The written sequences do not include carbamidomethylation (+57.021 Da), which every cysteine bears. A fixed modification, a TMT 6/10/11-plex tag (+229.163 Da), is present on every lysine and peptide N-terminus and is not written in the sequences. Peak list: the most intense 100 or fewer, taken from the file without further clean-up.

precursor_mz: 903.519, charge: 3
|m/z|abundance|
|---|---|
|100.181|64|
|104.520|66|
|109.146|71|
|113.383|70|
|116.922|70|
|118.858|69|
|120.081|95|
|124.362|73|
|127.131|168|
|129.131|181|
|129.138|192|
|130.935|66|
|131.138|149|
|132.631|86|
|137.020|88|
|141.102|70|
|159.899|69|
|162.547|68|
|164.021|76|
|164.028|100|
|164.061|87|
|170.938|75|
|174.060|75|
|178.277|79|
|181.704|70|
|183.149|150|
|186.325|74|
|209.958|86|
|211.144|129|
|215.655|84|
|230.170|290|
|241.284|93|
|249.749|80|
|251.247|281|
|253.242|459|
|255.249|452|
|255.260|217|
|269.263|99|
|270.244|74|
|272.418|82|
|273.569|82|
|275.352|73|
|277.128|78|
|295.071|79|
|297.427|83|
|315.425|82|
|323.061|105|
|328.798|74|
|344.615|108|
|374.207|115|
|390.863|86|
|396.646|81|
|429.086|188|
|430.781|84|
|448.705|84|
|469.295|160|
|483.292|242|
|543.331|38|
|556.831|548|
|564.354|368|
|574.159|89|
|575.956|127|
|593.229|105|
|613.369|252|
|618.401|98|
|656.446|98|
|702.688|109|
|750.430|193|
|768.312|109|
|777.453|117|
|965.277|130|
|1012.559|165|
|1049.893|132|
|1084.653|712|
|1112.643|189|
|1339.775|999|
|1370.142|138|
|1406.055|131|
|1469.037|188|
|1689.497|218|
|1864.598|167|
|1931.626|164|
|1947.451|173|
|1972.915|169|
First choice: KYSQFINFPIYVWTSK (prob. 0.90)
Mods: only the fixed ones
Chemical formula: C124[13C]12H201N24[15N]3O30
Calculated monoisotopic mass: 2707.5346 Da
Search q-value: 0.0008
From protein: Endoplasmin (A0A3Q2FP25)
Species: Cyprinodon variegatus
Neutral mass: 2707.535 Da
Order taken from the database: K1-Q4, F8-I10, Y11-V12, T14-K16
Assigned peaks:
ion	m/z
immonium F	120.081
reporter	127.131
reporter	129.131
reporter	129.138
reporter	131.138
tag ion	230.170
PIY internal	374.207
b4^2	483.292
b5^2	556.831
y3	564.354
b6^2	613.369
y4	750.430
y6	1012.559
a5	1084.653
b5	1112.643
b7	1339.775

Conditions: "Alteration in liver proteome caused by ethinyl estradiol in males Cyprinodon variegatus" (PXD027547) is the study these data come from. The specimen is from Cyprinodon variegatus. The study asks how the synthetic estrogen ethinyl estradiol changes the liver proteome of adult male sheepshead minnow. Fish were exposed to 100 ng/L ethinyl estradiol or a DMSO solvent control for 7 days. Five pools per treatment, each of three fish, were labelled in one TMT10-plex set and split into 8 fractions. Protein cleavage by trypsin. Tandem mass spectra were obtained on LTQ Orbitrap Elite.